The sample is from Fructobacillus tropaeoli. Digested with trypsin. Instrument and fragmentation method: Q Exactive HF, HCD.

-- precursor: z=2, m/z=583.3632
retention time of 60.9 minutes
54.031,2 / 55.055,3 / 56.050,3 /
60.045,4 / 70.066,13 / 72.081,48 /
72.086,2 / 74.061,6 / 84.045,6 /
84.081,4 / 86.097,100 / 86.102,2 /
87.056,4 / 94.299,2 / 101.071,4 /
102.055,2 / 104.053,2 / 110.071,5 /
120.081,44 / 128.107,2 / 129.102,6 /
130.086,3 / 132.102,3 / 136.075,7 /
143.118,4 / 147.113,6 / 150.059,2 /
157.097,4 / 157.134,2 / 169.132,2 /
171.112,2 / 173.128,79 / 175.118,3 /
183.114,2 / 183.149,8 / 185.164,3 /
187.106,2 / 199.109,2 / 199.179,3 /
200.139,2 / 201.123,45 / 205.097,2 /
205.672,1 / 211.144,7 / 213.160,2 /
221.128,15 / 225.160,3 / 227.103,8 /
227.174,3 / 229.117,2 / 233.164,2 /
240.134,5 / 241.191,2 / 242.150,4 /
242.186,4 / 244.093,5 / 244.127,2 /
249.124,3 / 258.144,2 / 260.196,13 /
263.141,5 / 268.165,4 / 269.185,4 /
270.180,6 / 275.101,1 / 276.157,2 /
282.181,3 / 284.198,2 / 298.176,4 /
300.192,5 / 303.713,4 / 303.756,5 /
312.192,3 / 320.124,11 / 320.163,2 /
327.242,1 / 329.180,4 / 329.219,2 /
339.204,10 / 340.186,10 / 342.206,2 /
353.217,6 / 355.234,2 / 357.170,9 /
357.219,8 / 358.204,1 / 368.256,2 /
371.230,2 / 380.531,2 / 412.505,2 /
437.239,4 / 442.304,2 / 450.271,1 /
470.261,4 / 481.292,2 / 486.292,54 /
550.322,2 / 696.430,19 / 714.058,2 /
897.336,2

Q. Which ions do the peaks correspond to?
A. imm. L/I (86.097), a2 (173.128), y4 (486.292), imm. V (72.081), b2 (201.123), y6 (696.430), imm. P (70.066), y2 (260.196), int(IPE) (340.186), b4-H2O (339.204), int(PE) (227.103), int(LP-CO) (183.149), int(LP) (211.144), y1 (147.113), y1-H2O (129.102), int(IVG) (270.180), imm. E-H2O (84.045), b3 (300.192), int(PIPE) (437.239), imm. K-NH3 (84.081), a1 (60.045), int(VG) (157.097), int(GLP) (268.165), y2-H2O (242.186), int(GL-CO) (143.118), y1-NH3 (130.086), int(IV-CO) (185.164), b3-H2O (282.181), int(GL) (171.112), imm. E (102.055), b2-H2O (183.114), y3-H2O (371.230), int(IV) (213.160), int(PIPEI) (550.322), int(PE-CO) (199.109)

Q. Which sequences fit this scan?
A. SIVGLPIPEIK
Confidence in the match: very strong

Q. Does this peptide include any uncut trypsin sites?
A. Missed cleavages: none.

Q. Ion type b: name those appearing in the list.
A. b2 and b3.

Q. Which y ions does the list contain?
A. y1, y2, y4 and y6.